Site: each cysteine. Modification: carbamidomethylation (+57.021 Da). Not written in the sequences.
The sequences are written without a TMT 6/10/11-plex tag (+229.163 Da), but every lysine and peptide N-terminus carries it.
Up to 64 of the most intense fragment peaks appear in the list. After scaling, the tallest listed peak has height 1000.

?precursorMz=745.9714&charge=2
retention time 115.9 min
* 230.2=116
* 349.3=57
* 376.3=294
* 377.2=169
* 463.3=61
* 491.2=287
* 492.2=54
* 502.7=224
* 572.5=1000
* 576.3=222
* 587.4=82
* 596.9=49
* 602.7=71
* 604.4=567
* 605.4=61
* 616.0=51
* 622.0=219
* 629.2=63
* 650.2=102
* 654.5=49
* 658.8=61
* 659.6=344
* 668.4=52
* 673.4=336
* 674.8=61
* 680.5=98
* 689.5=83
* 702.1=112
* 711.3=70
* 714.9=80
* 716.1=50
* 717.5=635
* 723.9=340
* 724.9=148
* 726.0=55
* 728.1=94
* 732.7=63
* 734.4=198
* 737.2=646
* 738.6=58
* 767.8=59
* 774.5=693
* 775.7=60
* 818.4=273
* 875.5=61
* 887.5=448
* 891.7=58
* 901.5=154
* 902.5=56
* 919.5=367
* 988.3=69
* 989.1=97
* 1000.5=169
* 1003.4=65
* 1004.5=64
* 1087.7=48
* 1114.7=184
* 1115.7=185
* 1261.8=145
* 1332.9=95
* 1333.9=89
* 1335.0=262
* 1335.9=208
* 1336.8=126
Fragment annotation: 349.3 a1, 376.3 y1, 463.3 a2, 491.2 b2, 492.2 b2 iso1, 572.5 y3, 576.3 a3, 587.4 b3-NH3, 604.4 b3, 605.4 b3 iso1, 673.4 y4, 689.5 a4, 717.5 b4, 737.2 p-H2O^2, 774.5 y5, 775.7 y5 iso1, 818.4 b5, 887.5 y6, 901.5 b6-H2O, 919.5 b6, 1000.5 y7, 1087.7 a8, 1114.7 y8, 1115.7 b8
Likeliest peptide: FNLITTPVK
Chance of being right: 99%
Other contenders: none close
Modifications: only the fixed ones; Elemental formula: C65[13C]8H121N13[15N]2O17; Theoretical neutral mass: 1489.9274 Da; Error: +0.6 ppm; Matched intensity: 61%; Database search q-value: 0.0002; Protein's organism: Paratrimastix pyriformis; Neutral mass: 1489.928 Da; Order not fixed by the main ion series: P7-V8

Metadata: The sample material stems from Paratrimastix pyriformis. Sample details: material: cells; tmt channels: differential centrifugation subcellular fractions (LOPIT). The digestion used trypsin. Note that the data were acquired on Orbitrap Fusion with CID fragmentation. Fragment m/z values are accurate only to about 0.5.